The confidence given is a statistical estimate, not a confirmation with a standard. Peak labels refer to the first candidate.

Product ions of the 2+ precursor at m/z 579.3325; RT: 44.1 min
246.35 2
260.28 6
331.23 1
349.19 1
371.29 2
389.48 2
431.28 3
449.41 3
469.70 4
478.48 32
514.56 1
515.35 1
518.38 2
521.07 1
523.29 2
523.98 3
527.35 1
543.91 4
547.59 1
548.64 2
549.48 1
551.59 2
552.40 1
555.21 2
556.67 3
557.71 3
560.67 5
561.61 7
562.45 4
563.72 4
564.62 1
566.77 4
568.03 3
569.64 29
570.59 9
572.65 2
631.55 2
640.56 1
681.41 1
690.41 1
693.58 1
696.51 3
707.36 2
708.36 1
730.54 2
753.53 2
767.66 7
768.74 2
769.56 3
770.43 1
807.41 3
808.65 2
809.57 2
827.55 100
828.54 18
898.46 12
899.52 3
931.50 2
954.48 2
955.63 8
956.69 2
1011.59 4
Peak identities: 260.28 (y2), 518.38 (y4), 631.55 (y5), 827.55 (y7), 955.63 (y8), 478.48 (y8^2), 543.91 (y9^2), 769.56 (b7), 898.46 (b8), 1011.59 (b9), 371.29 (y3-H2O), 809.57 (y7-H2O), 770.43 (b7+i), 828.54 (y7+i), 899.52 (b8+i), 956.69 (y8+i)
Best match: AMKPVLEELK, almost certain, 99%
Modifications: none
Precursor error: -1.8 ppm
Matched intensity: 59%
Cleavages seen: 8 of 9
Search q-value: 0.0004

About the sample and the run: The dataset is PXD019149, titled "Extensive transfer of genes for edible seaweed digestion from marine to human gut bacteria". In terms of species, the sample is from Bacteroides thetaiotaomicron. Experimental condition: strain: 3731. Digestion enzyme: trypsin. Spectra were recorded on LTQ Orbitrap Classic using CID fragmentation. MS2 resolution: low (0.5 m/z tolerance).